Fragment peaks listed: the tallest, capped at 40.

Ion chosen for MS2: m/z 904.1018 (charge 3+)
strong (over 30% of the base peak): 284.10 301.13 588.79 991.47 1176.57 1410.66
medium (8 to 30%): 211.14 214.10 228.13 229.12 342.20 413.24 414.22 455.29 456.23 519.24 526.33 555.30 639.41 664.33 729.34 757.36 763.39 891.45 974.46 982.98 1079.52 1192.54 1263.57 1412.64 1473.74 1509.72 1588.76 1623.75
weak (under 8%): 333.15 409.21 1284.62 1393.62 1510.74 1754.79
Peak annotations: 409.21 (y(3)) | 757.36 (y(6)) | 991.47 (y(8)) | 1192.54 (y(10)) | 1263.57 (y(11)) | 1410.66 (y(12)) | 1509.72 (y(13)) | 1623.75 (y(14)) | 1754.79 (y(15)) | 982.98 (y(17)^2+) | 301.13 (b(2)) | 414.22 (b(3)) | 1393.62 (y(12)-NH3) | 974.46 (y(17)-NH3^2+) | 284.10 (b(2)-NH3) | 729.34 (b(6)-NH3) | 1588.76 (b(14)-NH3) | 211.14 (internal-PL) | 228.13 (internal-NI) | 333.15 (internal-FAN) | 456.23 (internal-NPLM) | 555.30 (internal-PLMNV)
Ranking:
* WNIFANPLMNVFASNPHNSFFDK [0.99]
PTMs: none | Precursor error: +1.4 ppm | Intensity explained: 51% | Cleavages seen: 12 of 22 | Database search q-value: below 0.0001 | Order not fixed by the main ion series: W1-N2, F4-N6, P7-L8, S14-N15, P16-H17, N18-F20, F21-K23
Probably co-isolated: DILIAILDTGVDPSLPGMQVTTTGER, charge 3, m/z 904.81; its peaks: 229.12 (b(2)) | 342.20 (b(3)) | 455.29 (b(4)) | 526.33 (b(5)) | 639.41 (b(6)) | 664.33 (y(6)) | 763.39 (y(7)) | 891.45 (y(8)) | 1079.52 (y(10)) | 1176.57 (y(11)) | 1473.74 (y(14))

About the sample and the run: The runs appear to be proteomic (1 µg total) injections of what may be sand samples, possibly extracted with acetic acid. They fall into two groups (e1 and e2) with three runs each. Proteins were subjected to digestion with trypsin. Fragmentation was carried out by HCD.